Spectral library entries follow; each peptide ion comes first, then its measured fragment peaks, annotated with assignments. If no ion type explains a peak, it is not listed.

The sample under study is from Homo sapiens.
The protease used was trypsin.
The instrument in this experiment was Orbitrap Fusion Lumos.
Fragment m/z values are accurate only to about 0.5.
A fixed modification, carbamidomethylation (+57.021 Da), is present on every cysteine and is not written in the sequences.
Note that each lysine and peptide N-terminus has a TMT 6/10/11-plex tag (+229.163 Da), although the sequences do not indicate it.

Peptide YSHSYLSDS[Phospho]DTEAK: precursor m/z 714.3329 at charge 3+
376.3 | 56 <y1>; 434.3 | 55 <b5²⁺>; 447.4 | 100 <y2>; 490.8 | 86 <b6²⁺>; 525.4 | 36 <b7-H2O²⁺>;
534.3 | 29 <b7²⁺>; 576.5 | 73 <y3>; 592.0 | 69 <b8²⁺>; 617.4 | 36 <b3>; 626.4 | 39 <b9-H3PO4²⁺>;
637.8 | 32 <y9²⁺>; 704.7 | 42 <b4>; 732.9 | 35 <b10²⁺>; 798.9 | 33 <b12-H3PO4²⁺>; 839.2 | 37 <b12-H2O²⁺>;
848.0 | 43 <b12²⁺>; 867.6 | 32 <b5>; 883.5 | 30 <b13²⁺>; 976.6 | 27 <y7-H3PO4>; 980.5 | 35 <b6>;
1063.6 | 39 <y8-H3PO4>
Confidence in the match: probable
Runners-up: YSHSYLSDSDT[Phospho]EAK (outside chance); YSHSYLS[Phospho]DSDTEAK (outside chance)

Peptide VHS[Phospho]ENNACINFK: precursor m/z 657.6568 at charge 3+
376.4 | 36 <y1>; 389.7 | 3 <b5-H3PO4²⁺>; 446.9 | 14 <b6-H3PO4²⁺>; 455.9 | 9 <y5²⁺>; 466.4 | 6 <b2>;
482.4 | 30 <b7-H3PO4²⁺>; 495.9 | 32 <b6²⁺>; 523.5 | 58 <y2>; 531.4 | 82 <b7²⁺>; 562.5 | 25 <b8-H3PO4²⁺>;
611.4 | 74 <b8²⁺>; 637.5 | 100 <y3>; 638.6 | 18 <y3 iso1>; 667.8 | 12 <b9²⁺>; 676.1 | 10 <b10-H3PO4²⁺>;
725.0 | 38 <b10²⁺>; 733.5 | 6 <y4-NH3>; 749.5 | 8 <b11-H3PO4²⁺>; 750.5 | 43 <y4>; 751.7 | 7 <y4 iso1>;
798.6 | 27 <b11²⁺>; 876.6 | 4 <b5>; 893.5 | 7 <y5-NH3>; 910.6 | 25 <y5>; 911.7 | 5 <y5 iso1>;
981.5 | 4 <y6>; 990.4 | 3 <b6>; 1061.5 | 8 <b7>
Confidence in the match: secure